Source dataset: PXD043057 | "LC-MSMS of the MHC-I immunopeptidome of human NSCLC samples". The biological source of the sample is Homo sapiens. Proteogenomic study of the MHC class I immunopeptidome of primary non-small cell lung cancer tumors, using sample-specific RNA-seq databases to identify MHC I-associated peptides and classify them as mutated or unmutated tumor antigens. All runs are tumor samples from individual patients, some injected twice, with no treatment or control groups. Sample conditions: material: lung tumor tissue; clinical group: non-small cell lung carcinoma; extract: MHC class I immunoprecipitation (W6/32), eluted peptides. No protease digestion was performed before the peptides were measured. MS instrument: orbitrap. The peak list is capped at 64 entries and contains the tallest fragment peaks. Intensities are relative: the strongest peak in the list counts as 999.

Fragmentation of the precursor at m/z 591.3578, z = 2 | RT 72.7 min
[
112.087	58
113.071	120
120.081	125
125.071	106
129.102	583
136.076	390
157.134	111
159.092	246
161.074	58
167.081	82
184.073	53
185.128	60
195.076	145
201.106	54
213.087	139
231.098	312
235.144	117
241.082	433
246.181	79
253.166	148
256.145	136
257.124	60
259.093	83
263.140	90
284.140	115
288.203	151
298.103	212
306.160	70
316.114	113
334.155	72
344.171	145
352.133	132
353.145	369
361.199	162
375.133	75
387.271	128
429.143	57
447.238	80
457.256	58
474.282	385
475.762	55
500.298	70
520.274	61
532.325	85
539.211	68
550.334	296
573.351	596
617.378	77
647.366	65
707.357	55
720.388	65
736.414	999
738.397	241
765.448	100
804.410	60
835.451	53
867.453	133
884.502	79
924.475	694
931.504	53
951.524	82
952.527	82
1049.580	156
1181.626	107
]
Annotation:
imm(F) 120.081
y1-H2O 129.102
imm(Y) 136.076
a2 157.134
imm(W) 159.092
b2 185.128
y6 884.502
Sequence: AIIWFLYKK
Match confidence: 0.45
Probably co-isolated: EEGMYVLRW (2+, m/z 591.78): b2 259.093, b3 316.114, y2 361.199, y3 474.282, y4 573.351, y5 736.414, y6 867.453, y7 924.475